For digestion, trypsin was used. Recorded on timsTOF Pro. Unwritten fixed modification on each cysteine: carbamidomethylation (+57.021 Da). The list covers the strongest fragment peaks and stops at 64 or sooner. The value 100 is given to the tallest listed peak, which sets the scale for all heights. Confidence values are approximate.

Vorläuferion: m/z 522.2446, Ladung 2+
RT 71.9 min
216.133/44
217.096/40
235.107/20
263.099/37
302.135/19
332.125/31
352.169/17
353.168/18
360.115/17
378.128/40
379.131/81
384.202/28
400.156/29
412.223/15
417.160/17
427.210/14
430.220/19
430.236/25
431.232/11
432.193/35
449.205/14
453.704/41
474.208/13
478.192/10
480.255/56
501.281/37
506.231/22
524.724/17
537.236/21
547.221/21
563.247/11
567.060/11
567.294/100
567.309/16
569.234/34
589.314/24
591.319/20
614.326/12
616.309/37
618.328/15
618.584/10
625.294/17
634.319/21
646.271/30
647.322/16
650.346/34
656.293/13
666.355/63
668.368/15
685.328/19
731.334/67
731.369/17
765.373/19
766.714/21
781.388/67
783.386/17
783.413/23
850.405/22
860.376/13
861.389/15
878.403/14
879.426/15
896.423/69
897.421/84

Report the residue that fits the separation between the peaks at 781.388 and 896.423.
Gap of 115.035 observed, consistent with residue mass 115.027 for aspartate (D).

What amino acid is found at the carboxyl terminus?
F (phenylalanine).

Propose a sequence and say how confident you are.
FDDVSKWF
Confidence in the match: high

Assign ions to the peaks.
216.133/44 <unassigned>
217.096/40 <unassigned>
235.107/20 <a(2)>
263.099/37 <b(2)>
302.135/19 <int(DVS)>
332.125/31 <unassigned>
352.169/17 <y(2)>
353.168/18 <unassigned>
360.115/17 <b(3)-H2O>
378.128/40 <b(3)>
379.131/81 <unassigned>
384.202/28 <unassigned>
400.156/29 <unassigned>
412.223/15 <unassigned>
417.160/17 <int(DDVS)>
427.210/14 <unassigned>
430.220/19 <unassigned>
430.236/25 <unassigned>
431.232/11 <unassigned>
432.193/35 <unassigned>
449.205/14 <unassigned>
453.704/41 <unassigned>
474.208/13 <unassigned>
478.192/10 <unassigned>
480.255/56 <y(3)>
501.281/37 <int(VSKW)>
506.231/22 <unassigned>
524.724/17 <unassigned>
537.236/21 <unassigned>
547.221/21 <unassigned>
563.247/11 <unassigned>
567.060/11 <unassigned>
567.294/100 <y(4)>
567.309/16 <unassigned>
569.234/34 <unassigned>
589.314/24 <unassigned>
591.319/20 <unassigned>
614.326/12 <unassigned>
616.309/37 <unassigned>
618.328/15 <unassigned>
618.584/10 <unassigned>
625.294/17 <unassigned>
634.319/21 <unassigned>
646.271/30 <unassigned>
647.322/16 <unassigned>
650.346/34 <unassigned>
656.293/13 <unassigned>
666.355/63 <y(5)>
668.368/15 <unassigned>
685.328/19 <unassigned>
731.334/67 <unassigned>
731.369/17 <unassigned>
765.373/19 <unassigned>
766.714/21 <unassigned>
781.388/67 <y(6)>
783.386/17 <unassigned>
783.413/23 <unassigned>
850.405/22 <a(7)>
860.376/13 <unassigned>
861.389/15 <b(7)-NH3>
878.403/14 <b(7)>
879.426/15 <unassigned>
896.423/69 <y(7)>
897.421/84 <unassigned>

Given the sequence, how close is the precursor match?
That is an error of -1.3 ppm, since the calculated m/z is 522.2453.

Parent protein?
Outermembrane protein (SAMN05444388_10461, A0A1M5M656), residues 190 to 197.

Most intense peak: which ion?
The ion at m/z 567.294 is y(4), corresponding to the last 4 residues (SKWF), charge 1+.

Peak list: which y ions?
y2, y3, y4, y5, y6 and y7.